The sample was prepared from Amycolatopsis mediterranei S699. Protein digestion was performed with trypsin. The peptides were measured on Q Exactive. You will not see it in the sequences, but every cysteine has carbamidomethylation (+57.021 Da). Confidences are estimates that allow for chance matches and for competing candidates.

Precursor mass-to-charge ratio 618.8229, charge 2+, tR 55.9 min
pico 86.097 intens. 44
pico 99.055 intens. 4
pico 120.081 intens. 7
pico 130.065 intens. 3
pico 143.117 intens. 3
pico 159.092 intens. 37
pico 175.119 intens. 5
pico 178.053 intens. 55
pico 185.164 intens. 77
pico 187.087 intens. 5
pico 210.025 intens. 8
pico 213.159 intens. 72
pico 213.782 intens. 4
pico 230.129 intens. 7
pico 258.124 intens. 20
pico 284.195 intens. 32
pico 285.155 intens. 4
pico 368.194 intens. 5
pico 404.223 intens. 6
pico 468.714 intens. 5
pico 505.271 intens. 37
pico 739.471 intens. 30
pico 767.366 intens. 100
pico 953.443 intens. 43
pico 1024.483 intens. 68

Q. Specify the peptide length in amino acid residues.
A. 11 residues.

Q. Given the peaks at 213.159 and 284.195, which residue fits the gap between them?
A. The residue matching the gap of 71.036 is alanine (A), residue mass 71.037.

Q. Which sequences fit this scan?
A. VLAWFDTATGR
Conf.: high, 99%
Other possibilities: -

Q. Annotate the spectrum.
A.
86.097,imm(L/I)
120.081,imm(F)
159.092,imm(W)
175.119,y1
185.164,a2
213.159,b2
230.129,internal AW-CO
258.124,internal AW
284.195,b3
404.223,y4
468.714,y8-NH3 2+
505.271,y5
767.366,y7
953.443,y8
1024.483,y9